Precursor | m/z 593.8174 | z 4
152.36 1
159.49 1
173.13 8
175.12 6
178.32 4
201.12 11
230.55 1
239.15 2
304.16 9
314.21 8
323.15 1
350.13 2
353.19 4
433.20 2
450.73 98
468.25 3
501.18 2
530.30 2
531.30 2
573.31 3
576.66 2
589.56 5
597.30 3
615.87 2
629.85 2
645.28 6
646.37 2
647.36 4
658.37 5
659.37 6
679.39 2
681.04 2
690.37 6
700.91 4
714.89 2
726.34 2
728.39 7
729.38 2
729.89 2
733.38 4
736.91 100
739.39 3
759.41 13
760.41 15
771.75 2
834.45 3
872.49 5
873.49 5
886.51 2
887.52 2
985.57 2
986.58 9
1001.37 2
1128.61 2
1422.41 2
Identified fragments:
mz,ion
175.12,y(1)+
304.16,y(2)+
433.20,y(3)+
645.28,y(5)+
323.15,y(5)++
450.73,y(7)++
729.38,y(12)++
834.45,y(14)++
739.39,y(18)+++
353.19,b(5)++
573.31,b(9)++
629.85,b(10)++
679.39,b(11)++
736.91,b(12)++
576.66,b(14)+++
647.36,b(16)+++
690.37,b(17)+++
733.38,b(18)+++
1128.61,b(9)-NH3+
728.39,b(12)-NH3++
589.56,parent-NH3++++
468.25,DVRP internal
Hits:
1. RYTQRPIMVIVDVRPDEER [0.99]
Calculated monoisotopic mass: 2371.2430 Da; Error: -1.1 ppm; Observed mass: 2371.240 Da; Order not fixed by the main ion series: Y2-R5, P6-I7, M8-V9, V13-R14, P15-D16

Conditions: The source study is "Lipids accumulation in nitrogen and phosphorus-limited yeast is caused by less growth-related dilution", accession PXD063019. The study covers Yarrowia lipolytica and Rhodotorula toruloides. Experimental condition: strain: IFO0880; material: cells; method: label-free data-dependent acquisition, Orbitrap Fusion Lumos. Proteins were proteolysed with trypsin. Fragmentation: HCD.